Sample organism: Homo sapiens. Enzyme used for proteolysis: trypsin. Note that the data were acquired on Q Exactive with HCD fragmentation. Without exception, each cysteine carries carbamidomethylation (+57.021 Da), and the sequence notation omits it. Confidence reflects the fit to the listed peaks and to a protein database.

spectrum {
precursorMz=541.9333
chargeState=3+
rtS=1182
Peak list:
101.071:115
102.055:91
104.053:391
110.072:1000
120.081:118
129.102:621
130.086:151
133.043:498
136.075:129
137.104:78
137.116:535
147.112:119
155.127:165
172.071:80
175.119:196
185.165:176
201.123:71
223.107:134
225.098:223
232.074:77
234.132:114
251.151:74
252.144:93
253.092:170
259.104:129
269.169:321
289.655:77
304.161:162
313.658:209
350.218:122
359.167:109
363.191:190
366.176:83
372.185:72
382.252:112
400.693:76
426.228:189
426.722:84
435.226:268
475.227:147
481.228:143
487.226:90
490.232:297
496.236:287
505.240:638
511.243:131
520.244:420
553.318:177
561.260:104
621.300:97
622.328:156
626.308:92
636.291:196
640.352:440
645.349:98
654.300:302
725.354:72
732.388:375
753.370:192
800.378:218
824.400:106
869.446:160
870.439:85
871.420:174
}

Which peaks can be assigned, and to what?
155.127 = y1, 269.169 = y2, 382.252 = y3, 553.318 = y5, 640.352 = y6, 800.378 = y7, 400.693 = y7(2+), 871.420 = y8, 654.300 = b6, 753.370 = b7, 824.400 = b8, 137.116 = y1-H2O, 252.144 = y2-NH3, 636.291 = b6-H2O, 626.308 = a6, 259.104 = int. SGN, 372.185 = int. SGNL, 101.071 = imm Q, 104.053 = imm M, 110.072 = imm H, 133.043 = imm C(cam)

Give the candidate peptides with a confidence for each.
1. MGQHSLVACSGNLNK[+8.0142]	high